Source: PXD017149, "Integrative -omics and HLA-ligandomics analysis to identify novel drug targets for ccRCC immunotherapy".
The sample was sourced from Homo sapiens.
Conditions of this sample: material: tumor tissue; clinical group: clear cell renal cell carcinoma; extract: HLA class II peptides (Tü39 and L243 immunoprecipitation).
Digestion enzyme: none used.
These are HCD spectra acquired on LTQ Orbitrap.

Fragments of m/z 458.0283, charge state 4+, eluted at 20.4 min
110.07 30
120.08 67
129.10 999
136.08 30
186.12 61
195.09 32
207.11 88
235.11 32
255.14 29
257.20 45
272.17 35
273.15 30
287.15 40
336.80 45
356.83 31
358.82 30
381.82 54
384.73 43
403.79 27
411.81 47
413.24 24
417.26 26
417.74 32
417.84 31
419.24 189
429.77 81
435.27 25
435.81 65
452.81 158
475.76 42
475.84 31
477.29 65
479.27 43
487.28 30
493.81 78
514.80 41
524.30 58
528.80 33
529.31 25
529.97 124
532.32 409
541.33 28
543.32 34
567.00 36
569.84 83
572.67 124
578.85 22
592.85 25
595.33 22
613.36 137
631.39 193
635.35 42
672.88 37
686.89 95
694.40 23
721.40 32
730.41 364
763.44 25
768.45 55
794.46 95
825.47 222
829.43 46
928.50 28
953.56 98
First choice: IKKSFSGKKGHVLFRP, 99%
Mods: none | Chemical formula: C86H141N25O19 | Calculated mass: 1828.0836 Da | Cleavages seen: 14 of 15 | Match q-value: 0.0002 | From protein: Inter-alpha-trypsin inhibitor heavy chain H1 (ITIH1, P19827) | Protein positions: 221-236 | Species: Homo sapiens | Precursor neutral mass: 1828.084 Da
Fragment ions:
y4+: 532.32
y13++: 730.41
y7+: 825.47
y5+: 631.39
y3+: 419.24
y11++: 613.36
y15+++: 572.67
y14+++: 529.97
y8+: 953.56
y14++: 794.46
y12++: 686.89
internal SF-CO: 207.11
y10++: 569.84
b8-H2O++: 429.77
b9-H2O++: 493.81
imm. F: 120.08
y8++: 477.29
internal GK: 186.12
y6+: 768.45
internal KK: 257.20
y6++: 384.73
y2+: 272.17
y13-H2O++: 721.40
internal GH: 195.09
internal SF: 235.11
y13+++: 487.28
internal SGK: 273.15
imm. H: 110.07
y2-NH3+: 255.14
y9++: 541.33
internal LFR: 417.26
y7++: 413.24